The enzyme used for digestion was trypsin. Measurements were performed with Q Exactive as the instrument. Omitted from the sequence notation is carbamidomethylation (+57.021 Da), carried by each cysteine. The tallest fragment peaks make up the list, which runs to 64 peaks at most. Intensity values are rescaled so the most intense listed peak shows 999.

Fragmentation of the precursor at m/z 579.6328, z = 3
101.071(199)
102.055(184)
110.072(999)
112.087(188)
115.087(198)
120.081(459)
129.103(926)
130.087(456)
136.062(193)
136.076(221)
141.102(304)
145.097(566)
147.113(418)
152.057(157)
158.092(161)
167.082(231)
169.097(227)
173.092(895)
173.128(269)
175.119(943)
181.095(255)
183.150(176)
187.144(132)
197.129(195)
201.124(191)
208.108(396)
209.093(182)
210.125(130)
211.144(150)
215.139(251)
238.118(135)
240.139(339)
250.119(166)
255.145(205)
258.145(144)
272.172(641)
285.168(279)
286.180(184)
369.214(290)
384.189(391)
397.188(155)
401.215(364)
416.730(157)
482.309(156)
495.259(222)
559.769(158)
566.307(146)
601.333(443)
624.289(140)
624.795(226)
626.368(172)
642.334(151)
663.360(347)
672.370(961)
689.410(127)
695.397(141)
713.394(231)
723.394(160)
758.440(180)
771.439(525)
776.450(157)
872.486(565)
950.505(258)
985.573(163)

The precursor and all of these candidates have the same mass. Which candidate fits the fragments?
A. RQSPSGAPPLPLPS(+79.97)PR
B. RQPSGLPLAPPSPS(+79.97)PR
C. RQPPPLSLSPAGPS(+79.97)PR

Choose C, RQPPPLSLSPAGPS(+79.97)PR. Match counts for b and y ions: 4 for A, 4 for B and 7 for C.

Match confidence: very likely
Alternative assignments: RQPPPLSLS(+79.97)PAGPSPR (long shot)
Peak assignments, taking the likeliest candidate:
  175.119 y1
  272.172 y2
  872.486 b8-NH3
  601.333 b12++
  663.360 y7-H3PO4
  240.139 b4++
  369.214 int LSPA
  285.168 b2
  950.505 y10-H3PO4
  495.259 y5-H3PO4
  255.145 y2-NH3
  101.071 immonium Q
  112.087 immonium R-NH3
  758.440 b7-H2O
  158.092 y1-NH3
  776.450 b7
  566.307 y6-H3PO4
  689.410 b6